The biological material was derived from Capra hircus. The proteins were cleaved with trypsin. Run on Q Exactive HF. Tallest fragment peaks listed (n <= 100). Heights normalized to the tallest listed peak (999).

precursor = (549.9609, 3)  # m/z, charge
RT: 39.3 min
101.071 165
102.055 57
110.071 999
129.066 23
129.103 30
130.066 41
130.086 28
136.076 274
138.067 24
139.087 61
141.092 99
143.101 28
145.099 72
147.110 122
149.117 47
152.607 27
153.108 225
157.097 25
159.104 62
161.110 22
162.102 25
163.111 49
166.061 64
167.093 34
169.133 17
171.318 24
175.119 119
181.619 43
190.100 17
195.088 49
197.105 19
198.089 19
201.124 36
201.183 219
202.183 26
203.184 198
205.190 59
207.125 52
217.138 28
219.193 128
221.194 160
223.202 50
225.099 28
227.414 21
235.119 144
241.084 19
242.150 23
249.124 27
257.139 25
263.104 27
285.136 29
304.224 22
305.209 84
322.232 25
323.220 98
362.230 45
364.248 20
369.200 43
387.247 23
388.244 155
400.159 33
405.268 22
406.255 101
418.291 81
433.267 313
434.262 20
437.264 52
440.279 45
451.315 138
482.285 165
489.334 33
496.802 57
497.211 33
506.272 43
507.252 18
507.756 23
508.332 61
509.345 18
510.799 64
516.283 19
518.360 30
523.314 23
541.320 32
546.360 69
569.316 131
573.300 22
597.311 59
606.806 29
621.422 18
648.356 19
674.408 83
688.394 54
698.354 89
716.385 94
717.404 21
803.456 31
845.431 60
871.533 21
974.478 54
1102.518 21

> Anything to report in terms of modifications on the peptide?
Yes (an iTRAQ 8-plex tag on the N-terminus).

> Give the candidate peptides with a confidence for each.
[iTRAQ8plex]-QLQEFTDLGHR
Confidence in the match: 99%

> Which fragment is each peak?
imm. Q (101.07); imm. E (102.06); imm. H (110.07); y1 (175.12); y3 (369.20); b1 (433.27); y4 (482.29); a2 (518.36); b2 (546.36); y5 (597.31); b3 (674.41); y6 (698.35); b4 (803.46); y7 (845.43); y8 (974.48); y9 (1102.52)

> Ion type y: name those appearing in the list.
y1, y3, y4, y5, y6, y7, y8 and y9.